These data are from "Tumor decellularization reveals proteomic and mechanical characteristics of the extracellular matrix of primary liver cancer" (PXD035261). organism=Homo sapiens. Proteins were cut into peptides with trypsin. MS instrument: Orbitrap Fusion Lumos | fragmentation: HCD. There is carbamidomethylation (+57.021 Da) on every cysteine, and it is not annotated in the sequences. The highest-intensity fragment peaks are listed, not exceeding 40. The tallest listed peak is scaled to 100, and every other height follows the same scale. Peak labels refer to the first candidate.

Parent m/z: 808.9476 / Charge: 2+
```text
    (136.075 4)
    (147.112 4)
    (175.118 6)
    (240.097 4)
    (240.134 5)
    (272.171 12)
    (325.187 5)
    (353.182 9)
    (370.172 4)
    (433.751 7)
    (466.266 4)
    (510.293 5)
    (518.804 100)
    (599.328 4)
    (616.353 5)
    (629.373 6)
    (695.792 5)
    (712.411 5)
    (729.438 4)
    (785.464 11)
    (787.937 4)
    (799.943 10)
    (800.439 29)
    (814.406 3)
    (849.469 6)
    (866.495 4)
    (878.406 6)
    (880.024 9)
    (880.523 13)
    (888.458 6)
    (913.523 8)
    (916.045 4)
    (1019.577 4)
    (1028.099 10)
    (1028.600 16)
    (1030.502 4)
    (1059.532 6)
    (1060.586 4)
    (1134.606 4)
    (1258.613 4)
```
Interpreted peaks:
175.118 → y1
240.097 → b2
272.171 → y2
325.187 → a3
353.182 → b3
433.751 → y7^2+
466.266 → b4
510.293 → y9-17^2+
518.804 → y9^2+
599.328 → y5-17
616.353 → y5
712.411 → y6-17
729.438 → y6
799.943 → p-18^2+
800.439 → p-17^2+
849.469 → y7-17
866.495 → y7
888.458 → b8
1019.577 → y9-17
1134.606 → y10-17
Peptide: (pyro)-QQILDGLHLTSRPR
Posterior probability: 99%
PTMs: cyclisation to pyroglutamate on the N-terminus
Molecular formula: C70H117N23O21
Monoisotopic mass: 1615.8794 Da
Precursor mass error: +0.7 ppm
Matched intensity: 64%
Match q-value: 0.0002
Source protein: Inhibin beta E chain (INHBE, P58166)
Location: 49-62
Protein's organism: Homo sapiens
Measured neutral mass: 1615.881 Da
Residues the ladder does not order: Q1-Q2, G6-L7, T10-R12